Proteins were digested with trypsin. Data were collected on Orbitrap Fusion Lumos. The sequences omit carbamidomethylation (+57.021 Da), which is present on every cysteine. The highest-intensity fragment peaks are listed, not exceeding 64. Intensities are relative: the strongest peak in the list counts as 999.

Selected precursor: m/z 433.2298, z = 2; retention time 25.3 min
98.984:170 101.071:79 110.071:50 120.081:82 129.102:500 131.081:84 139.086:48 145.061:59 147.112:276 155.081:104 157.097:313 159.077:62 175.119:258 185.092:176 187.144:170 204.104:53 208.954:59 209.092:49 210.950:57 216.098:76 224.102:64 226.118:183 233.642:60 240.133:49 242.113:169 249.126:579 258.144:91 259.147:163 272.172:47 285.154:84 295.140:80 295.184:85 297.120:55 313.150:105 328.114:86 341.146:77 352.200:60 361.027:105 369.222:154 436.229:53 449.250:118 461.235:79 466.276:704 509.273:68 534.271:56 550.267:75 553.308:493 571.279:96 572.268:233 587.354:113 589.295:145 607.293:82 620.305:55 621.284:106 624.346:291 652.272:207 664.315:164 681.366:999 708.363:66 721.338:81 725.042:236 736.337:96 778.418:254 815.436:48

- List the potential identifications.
  SPGASPPPR
Assignment confidence: confident

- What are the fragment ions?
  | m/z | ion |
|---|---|
| 175.119 | y1 |
| 272.172 | y2 |
| 369.222 | y3 |
| 466.276 | y4 |
| 233.642 | y4^2 |
| 553.308 | y5 |
| 624.346 | y6 |
| 681.366 | y7 |
| 778.418 | y8 |
| 185.092 | b2 |
| 242.113 | b3 |
| 313.150 | b4 |
| 352.200 | y3-NH3 |
| 449.250 | y4-NH3 |
| 224.102 | b3-H2O |
| 295.140 | b4-H2O |
| 157.097 | a2 |
| 285.154 | a4 |
| 131.081 | internal AS-CO |
| 155.081 | internal PG |
| 159.077 | internal AS |
| 216.098 | internal GAS |
| 226.118 | internal PGA |

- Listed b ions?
  b2, b3 and b4.

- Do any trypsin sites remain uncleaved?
  No missed sites.

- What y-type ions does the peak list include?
  y1, y2, y3, y4, y5, y6, y7 and y8.

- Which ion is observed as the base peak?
  m/z 681.366 is due to y7, that is, the last 7 residues (GASPPPR), charge 1+.